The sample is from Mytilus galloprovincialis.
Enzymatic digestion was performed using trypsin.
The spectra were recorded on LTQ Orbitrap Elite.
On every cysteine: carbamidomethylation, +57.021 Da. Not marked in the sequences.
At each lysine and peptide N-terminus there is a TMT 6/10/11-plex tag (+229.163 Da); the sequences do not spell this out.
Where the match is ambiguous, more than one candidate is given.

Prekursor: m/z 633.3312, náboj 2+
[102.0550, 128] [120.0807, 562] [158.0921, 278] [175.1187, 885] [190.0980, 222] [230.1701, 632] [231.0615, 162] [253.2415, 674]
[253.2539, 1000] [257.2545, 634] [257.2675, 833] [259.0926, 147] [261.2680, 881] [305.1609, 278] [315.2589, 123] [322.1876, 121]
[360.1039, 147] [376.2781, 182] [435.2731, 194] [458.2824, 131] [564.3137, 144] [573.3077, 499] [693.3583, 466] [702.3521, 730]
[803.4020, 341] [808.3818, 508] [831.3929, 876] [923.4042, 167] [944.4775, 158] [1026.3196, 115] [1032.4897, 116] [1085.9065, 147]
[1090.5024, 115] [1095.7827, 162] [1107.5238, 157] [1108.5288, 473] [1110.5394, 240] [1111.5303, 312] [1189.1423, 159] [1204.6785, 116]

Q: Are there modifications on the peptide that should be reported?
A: No modification to report.

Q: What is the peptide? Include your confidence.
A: IDDEELFR (confidence 99%)

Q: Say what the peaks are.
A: y1 at 175.1187; b5 at 831.3929; b4 at 702.3521; intact tag at 230.1701; imm(F) at 120.0807; y6 at 808.3818; b3 at 573.3077; y5 at 693.3583; a5 at 803.4020; y1-NH3 at 158.0921; y2-NH3 at 305.1609; y3 at 435.2731; y7 at 923.4042; DD internal at 231.0615; b6 at 944.4775; EE internal at 259.0926; DDE internal at 360.1039; y4 at 564.3137; b2 at 458.2824; imm(E) at 102.0550; a1 at 315.2589; y2 at 322.1876

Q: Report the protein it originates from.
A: Tudor domain-containing protein 2 (MGAL_10B003603, A0A8B6DAE0), residues 192 to 199; the same sequence is also encoded elsewhere (other genes: 1).

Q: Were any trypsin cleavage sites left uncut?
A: No site was missed.